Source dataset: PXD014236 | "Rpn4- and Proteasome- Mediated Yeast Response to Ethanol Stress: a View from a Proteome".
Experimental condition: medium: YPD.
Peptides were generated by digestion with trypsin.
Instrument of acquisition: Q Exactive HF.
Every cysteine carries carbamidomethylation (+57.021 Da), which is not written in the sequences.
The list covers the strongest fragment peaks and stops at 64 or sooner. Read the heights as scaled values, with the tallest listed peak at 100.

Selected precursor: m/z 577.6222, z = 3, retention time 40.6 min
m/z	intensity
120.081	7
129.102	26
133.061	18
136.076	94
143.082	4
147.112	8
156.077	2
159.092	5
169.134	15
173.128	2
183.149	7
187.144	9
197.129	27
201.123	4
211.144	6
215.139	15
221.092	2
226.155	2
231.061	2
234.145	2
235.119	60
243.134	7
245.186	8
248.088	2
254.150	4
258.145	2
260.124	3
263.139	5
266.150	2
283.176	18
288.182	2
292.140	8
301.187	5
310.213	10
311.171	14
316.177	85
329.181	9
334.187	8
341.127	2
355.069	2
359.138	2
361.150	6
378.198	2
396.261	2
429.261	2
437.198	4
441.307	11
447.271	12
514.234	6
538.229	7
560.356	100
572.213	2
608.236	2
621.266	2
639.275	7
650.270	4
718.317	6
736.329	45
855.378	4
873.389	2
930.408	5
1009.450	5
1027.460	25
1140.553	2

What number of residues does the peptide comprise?
Peptide length = 17 residues.

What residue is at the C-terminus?
Lysine [K].

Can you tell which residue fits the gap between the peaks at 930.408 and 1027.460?
The gap is 97.052, which matches proline (P), residue mass 97.053.

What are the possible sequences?
VYGGTILPGHPTCGSSK (firm)

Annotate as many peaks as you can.
136.076 → imm Y
736.329 → y7+
129.102 → y1-H2O+
1027.460 → y10+
329.181 → int. GGTI
292.140 → int. PGH
147.112 → y1+
538.229 → y5+
639.275 → y6+
718.317 → y7-H2O+
514.234 → y10++
1009.450 → y10-H2O+
930.408 → y9+
263.139 → b2+
855.378 → y8-H2O+
650.270 → int. PGHPTC
437.198 → y8++
341.127 → int. PTC-H2O
873.389 → y8+
234.145 → y2+
1140.553 → y11+
621.266 → y6-H2O+
378.198 → y4+
359.138 → int. PTC

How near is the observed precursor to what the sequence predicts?
Referenced to the computed m/z of 577.6225, the error is -0.6 ppm.

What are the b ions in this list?
b2.